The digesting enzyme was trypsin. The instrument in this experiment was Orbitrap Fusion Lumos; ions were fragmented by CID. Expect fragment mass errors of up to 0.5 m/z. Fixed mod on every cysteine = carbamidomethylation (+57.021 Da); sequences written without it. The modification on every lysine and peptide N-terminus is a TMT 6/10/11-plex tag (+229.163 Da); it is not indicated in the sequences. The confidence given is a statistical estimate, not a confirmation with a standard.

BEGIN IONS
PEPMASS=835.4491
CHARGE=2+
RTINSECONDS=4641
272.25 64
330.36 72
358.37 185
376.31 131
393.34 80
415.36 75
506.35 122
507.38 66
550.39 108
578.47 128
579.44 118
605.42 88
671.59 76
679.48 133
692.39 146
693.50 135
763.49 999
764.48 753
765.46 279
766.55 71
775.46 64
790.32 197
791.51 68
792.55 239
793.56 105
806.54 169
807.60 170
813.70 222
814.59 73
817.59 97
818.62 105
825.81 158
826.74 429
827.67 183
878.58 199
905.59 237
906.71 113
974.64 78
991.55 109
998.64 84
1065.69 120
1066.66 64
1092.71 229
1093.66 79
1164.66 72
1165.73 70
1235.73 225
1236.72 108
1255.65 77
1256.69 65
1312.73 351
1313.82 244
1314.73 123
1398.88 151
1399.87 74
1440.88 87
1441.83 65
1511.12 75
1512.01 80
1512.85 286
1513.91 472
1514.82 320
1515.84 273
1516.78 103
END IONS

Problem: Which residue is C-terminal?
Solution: It is arginine (R).

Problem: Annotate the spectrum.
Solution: {"y_2+": 272.25, "a_1+": 330.36, "b_1+": 358.37, "b_2+": 415.36, "y_4+": 506.35, "a_3+": 550.39, "b_3+": 578.47, "y_5+": 605.42, "b_4+": 679.48, "y_6+": 765.46, "y_6+ isotope": 766.55, "b_5-NH3+": 775.46, "b_5+": 792.55, "b_5+ isotope": 793.56, "p-H2O++": 826.74, "y_7+": 878.58, "b_6+": 905.59, "b_6+ isotope": 906.71, "y_8-NH3+": 974.64, "y_8+": 991.55, "b_7+": 1065.69, "b_7+ isotope": 1066.66, "y_9+": 1092.71, "y_9+ isotope": 1093.66, "b_8+": 1164.66, "b_9+": 1235.73, "b_9+ isotope": 1236.72, "y_10+": 1255.65, "y_10+ isotope": 1256.69, "y_11+": 1312.73, "y_11+ isotope": 1313.82, "b_10+": 1398.88, "b_10+ isotope": 1399.87}

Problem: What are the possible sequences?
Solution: QGYTLLCVAYPR
Assignment confidence: 99%

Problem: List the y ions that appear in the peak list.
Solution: y2, y4, y5, y6, y7, y8, y9, y10 and y11.